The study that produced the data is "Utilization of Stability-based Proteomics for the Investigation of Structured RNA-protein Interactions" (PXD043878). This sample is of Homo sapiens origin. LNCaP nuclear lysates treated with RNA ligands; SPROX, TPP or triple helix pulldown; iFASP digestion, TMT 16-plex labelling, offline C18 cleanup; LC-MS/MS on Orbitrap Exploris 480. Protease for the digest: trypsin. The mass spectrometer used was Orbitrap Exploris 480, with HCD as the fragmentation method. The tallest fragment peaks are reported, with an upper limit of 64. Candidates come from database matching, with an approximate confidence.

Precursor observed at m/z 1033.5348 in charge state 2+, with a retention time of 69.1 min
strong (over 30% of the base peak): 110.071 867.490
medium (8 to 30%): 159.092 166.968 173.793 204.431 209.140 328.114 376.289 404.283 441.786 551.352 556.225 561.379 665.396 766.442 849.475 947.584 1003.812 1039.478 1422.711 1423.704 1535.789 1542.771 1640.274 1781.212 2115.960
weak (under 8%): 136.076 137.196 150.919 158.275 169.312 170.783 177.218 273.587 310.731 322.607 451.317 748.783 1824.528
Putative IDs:
#1 [+304.2071]-VFNTTPDDLDLHVIY (confidence 0.99)
Elemental formula: C89[13C]7H145N19[15N]2O29; Precursor mass error: -6.9 ppm; Explained intensity: 53%; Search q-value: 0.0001; Neutral mass: 2065.055 Da; Termini: one end was not made by the enzyme
Fragment annotation:
- 404.283: b1
- 551.352: b2
- 665.396: b3
- 766.442: b4
- 867.490: b5
- 1422.711: b10
- 1535.789: b11
- 849.475: b5-H2O
- 376.289: a1
- 328.114: int. PDD
- 556.225: int. PDDLD
- 110.071: immonium H
- 136.076: immonium Y